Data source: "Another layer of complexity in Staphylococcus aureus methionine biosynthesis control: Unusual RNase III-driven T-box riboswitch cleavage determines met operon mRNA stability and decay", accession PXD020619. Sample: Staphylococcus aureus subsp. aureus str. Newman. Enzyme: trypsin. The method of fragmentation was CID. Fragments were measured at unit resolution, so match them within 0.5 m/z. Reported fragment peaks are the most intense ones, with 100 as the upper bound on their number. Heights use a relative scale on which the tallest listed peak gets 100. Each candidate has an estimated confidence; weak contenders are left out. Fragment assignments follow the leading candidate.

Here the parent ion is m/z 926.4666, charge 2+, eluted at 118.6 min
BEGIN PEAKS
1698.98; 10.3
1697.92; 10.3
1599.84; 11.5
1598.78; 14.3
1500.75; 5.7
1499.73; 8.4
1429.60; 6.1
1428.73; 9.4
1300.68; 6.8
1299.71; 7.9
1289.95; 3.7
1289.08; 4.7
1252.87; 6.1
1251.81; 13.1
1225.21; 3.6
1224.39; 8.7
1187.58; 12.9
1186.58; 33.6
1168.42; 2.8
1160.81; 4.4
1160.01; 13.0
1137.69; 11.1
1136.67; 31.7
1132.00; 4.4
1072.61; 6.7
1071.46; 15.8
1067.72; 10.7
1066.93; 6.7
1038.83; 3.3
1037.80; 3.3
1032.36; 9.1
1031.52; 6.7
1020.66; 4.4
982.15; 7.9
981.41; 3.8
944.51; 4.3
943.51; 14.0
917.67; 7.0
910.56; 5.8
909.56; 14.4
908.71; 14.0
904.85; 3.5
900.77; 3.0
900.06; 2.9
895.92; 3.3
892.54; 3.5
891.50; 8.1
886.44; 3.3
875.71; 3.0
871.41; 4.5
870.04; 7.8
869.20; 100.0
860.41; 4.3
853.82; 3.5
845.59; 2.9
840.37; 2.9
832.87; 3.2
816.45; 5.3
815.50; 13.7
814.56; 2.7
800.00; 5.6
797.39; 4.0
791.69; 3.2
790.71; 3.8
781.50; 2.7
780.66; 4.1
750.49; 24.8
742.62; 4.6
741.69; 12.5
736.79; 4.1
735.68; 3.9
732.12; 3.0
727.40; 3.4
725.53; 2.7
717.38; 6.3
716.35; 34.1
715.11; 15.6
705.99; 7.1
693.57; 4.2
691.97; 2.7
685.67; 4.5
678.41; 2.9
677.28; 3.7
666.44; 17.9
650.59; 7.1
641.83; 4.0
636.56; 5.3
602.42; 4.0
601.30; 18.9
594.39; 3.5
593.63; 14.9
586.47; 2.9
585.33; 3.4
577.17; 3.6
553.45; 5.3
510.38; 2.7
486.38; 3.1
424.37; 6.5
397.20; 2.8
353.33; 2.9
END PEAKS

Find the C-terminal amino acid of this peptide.
It is lysine (K).

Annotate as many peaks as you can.
353.33 → y3
424.37 → y4
486.38 → b4
553.45 → y5
601.30 → b5
602.42 → b5 M+1
666.44 → y6
715.11 → b12 2+
716.35 → b6
717.38 → b6 M+1
750.49 → b13 2+
781.50 → y7
797.39 → b7-H2O
815.50 → b7
816.45 → b7 M+1
869.20 → y15 2+
891.50 → y8-H2O
909.56 → y8
910.56 → y8 M+1
943.51 → b8
944.51 → b8 M+1
1020.66 → y9-NH3
1071.46 → b9
1072.61 → b9 M+1
1136.67 → y10
1137.69 → y10 M+1
1186.58 → b10
1187.58 → b10 M+1
1251.81 → y11
1252.87 → y11 M+1
1299.71 → b11
1300.68 → b11 M+1
1428.73 → b12
1429.60 → b12 M+1
1499.73 → b13
1500.75 → b13 M+1
1598.78 → b14
1599.84 → b14 M+1
1697.92 → b15
1698.98 → b15 M+1

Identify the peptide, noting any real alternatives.
DGR[Label:13C(6)15N(4)]FDDVQQDIEAVVK[Label:13C(6)15N(2)] (very strong)

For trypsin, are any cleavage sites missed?
Missed cleavages: none.

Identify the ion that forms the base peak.
Assignment for m/z 869.20: y15 2+, i.e. the last 15 residues (GRFDDVQQDIEAVVK), charge 2+.